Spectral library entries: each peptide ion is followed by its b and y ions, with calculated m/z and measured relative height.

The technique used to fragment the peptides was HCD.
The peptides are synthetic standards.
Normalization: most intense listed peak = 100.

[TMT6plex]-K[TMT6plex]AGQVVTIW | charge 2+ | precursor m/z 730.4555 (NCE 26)
205.097 5 y1
318.181 6 y2
419.229 1 y3
422.276 4 b4++
471.810 16 b5++
521.345 41 b6++
571.869 100 b7++
587.428 2 b1
628.411 74 b8++
843.545 3 b4
942.614 8 b5
1041.682 13 b6
1142.730 10 b7
1255.814 2 b8

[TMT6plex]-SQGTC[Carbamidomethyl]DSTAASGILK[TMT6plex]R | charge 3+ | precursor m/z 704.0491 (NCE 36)
175.119 50 y1
445.261 25 b2
603.330 25 b4
616.880 100 y10++
833.443 25 y14++
878.388 75 b6
897.472 25 y15++
902.598 25 y6
968.514 50 b15++
973.636 25 y7

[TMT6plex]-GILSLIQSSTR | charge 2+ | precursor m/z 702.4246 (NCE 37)
175.119 50 y1
276.167 10 y2
287.192 44 b1
363.199 9 y3
400.276 63 b2
446.248 8 y8++
450.231 13 y4
513.360 39 b3
559.332 9 y10++
578.289 16 y5
600.392 60 b4
691.373 18 y6
713.476 100 b5
804.457 18 y7
826.560 71 b6
891.489 54 y8
954.619 32 b7
1004.573 65 y9
1041.651 12 b8
1117.658 18 y10
1128.683 7 b9

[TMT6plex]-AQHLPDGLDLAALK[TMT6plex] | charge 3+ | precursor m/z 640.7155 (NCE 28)
283.666 13 b3++
340.208 13 b4++
376.276 39 y1
388.734 1 b5++
429.266 4 b2
446.248 9 b6++
474.759 14 b7++
489.360 41 y2
531.301 17 b8++
560.397 63 y3
566.325 23 b3
588.814 100 b9++
621.369 27 y10++
631.434 47 y4
645.356 51 b10++
677.911 3 y11++
679.409 45 b4
680.875 45 b11++
716.393 22 b12++
744.518 13 y5
772.935 2 b13++
859.545 11 y6
972.629 1 y7
1029.651 2 y8
1176.621 1 b9
1241.730 5 y10

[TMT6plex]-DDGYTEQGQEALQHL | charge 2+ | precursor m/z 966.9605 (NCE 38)
269.161 100 y2
345.197 18 b1
397.219 8 y3
460.224 46 b2
510.303 4 y4
517.246 17 b3
581.341 9 y5
680.309 51 b4
781.357 36 b5
910.399 65 b6
1038.458 49 b7
1095.479 29 b8
1223.538 23 b9
1352.580 36 b10
1423.617 28 b11
1536.702 12 b12
1664.760 6 b13

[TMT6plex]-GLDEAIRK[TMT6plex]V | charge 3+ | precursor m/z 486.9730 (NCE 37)
287.192 7 b1
400.276 14 b2
408.287 43 y5++
472.808 86 y6++
475.344 43 y2
515.303 100 b3
644.345 50 b4
715.382 29 b5

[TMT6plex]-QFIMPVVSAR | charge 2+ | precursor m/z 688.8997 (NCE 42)
175.119 91 y1
246.156 14 y2
333.188 14 y3
358.229 97 b1
432.257 12 y4
505.297 93 b2
531.325 5 y5
618.381 100 b3
628.378 45 y6
749.422 96 b4
759.418 26 y7
846.474 5 b5
872.502 20 y8
945.543 17 b6
1019.571 30 y9

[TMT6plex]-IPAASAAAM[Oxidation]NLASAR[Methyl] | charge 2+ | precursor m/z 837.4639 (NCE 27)
189.135 4 y1
343.254 100 b1
418.241 1 y4
440.307 1 b2
511.344 2 b3
582.381 4 b4
666.340 11 y14++
669.413 2 b5
740.450 2 b6
863.440 2 y8
882.525 1 b8
934.477 1 y9
1005.515 2 y10
1092.547 2 y11
1163.584 1 y12
1331.674 27 y14

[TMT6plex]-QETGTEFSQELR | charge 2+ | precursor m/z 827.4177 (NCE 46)
175.119 100 y1
288.203 63 y2
358.229 57 b1
417.246 5 y3
487.271 43 b2
545.304 6 y4
588.319 18 b3
632.336 8 y5
645.341 27 b4
746.388 28 b5
779.405 12 y6
875.431 42 b6
908.447 3 y7
1009.495 1 y8
1022.499 7 b7
1066.516 5 y9
1109.531 3 b8
1167.564 4 y10
1296.607 1 y11

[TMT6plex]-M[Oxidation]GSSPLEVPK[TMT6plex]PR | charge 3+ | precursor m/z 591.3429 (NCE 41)
175.119 17 y1
272.172 26 y2
315.218 1 y3++
363.745 45 y4++
377.206 4 b1
413.279 76 y5++
434.227 4 b2
477.800 4 y6++
521.259 4 b3
534.342 2 y7++
582.869 44 y8++
608.291 29 b4
626.385 27 y9++
629.430 4 y3
669.901 10 y10++
698.411 44 y11++
726.482 100 y4
799.455 1 b11++
818.428 7 b6
825.551 25 y5
947.471 7 b7
954.593 25 y6
1067.677 10 y7
1164.730 27 y8
1251.762 5 y9
1338.794 1 y10

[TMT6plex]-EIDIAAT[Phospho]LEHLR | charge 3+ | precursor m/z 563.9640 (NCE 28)
175.119 12 y1
213.135 7 y3++
277.656 2 y4++
288.203 9 y2
334.198 18 y5++
359.213 2 b1
424.705 3 y6++
425.262 28 y3
460.223 10 y7++
472.297 6 b2
495.742 11 y8++
552.284 5 y9++
554.305 66 y4
587.324 100 b3
667.389 27 y5
700.408 75 b4
701.844 4 b10++
771.445 50 b5
842.482 11 b6
848.403 3 y6
919.440 4 y7
990.477 2 y8

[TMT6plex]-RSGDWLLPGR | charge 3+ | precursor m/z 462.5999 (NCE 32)
165.100 4 y3++
175.119 13 y1
193.639 2 b1++
232.140 1 y2
265.666 2 b3++
323.180 100 b4++
329.193 31 y3
416.219 9 b5++
442.277 18 y4
472.761 21 b6++
529.303 19 b7++
555.361 10 y5
606.340 5 b9++
645.352 5 b4
741.441 35 y6
831.431 3 b5
944.515 5 b6
1000.521 1 y9
1057.599 1 b7

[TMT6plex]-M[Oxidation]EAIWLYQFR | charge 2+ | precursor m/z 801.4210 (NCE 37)
175.119 46 y1
322.187 11 y2
377.206 6 b1
450.246 9 y3
506.248 5 b2
513.282 45 y7++
577.285 11 b3
613.309 13 y4
690.369 22 b4
726.393 100 y5
876.449 18 b5
912.473 33 y6
989.533 10 b6
1025.557 20 y7
1096.594 38 y8
1152.596 3 b7
1225.636 37 y9
1280.655 6 b8